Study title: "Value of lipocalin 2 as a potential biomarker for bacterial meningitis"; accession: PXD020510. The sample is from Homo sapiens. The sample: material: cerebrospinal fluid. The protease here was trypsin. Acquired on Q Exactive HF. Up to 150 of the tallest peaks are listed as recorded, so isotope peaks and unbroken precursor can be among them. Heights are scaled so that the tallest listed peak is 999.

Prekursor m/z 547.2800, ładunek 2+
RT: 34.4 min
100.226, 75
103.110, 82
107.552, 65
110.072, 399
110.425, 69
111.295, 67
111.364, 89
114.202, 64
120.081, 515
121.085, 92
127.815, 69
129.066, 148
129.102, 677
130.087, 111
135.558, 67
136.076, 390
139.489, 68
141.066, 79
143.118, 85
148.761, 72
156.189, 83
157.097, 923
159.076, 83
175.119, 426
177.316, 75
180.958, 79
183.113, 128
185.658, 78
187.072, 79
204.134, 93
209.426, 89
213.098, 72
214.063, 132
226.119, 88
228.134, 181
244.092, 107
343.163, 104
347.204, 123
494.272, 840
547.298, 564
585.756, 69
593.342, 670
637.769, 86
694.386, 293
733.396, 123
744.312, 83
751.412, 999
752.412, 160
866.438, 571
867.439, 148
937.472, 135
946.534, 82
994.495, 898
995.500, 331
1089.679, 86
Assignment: VGADGTVFATR
Assignment confidence: 99%
Alternative assignments: none found
PTMs: none; Formula: C47H76N14O16; Theoretical neutral mass: 1092.5564 Da; Mass error: -10.0 ppm; Share of listed intensity explained: 70%; Cleavages seen: 9 of 10; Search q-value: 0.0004; Protein: Cadherin-4 (CDH4, P55283); Protein's organism: Homo sapiens; Residues the ladder does not order: A9-T10
Matched peaks: 120.081 = imm(F), 121.085 = imm(F) isotope, 129.066 = GA internal, 129.102 = a(2), 141.066 = GT-H2O internal, 157.097 = b(2), 159.076 = GT internal, 175.119 = y(1), 187.072 = AD internal, 228.134 = b(3), 244.092 = GAD internal, 343.163 = b(4), 347.204 = y(3), 494.272 = y(4), 593.342 = y(5), 694.386 = y(6), 733.396 = y(7)-H2O, 751.412 = y(7), 752.412 = y(7) isotope, 866.438 = y(8), 867.439 = y(8) isotope, 937.472 = y(9), 994.495 = y(10), 995.500 = y(10) isotope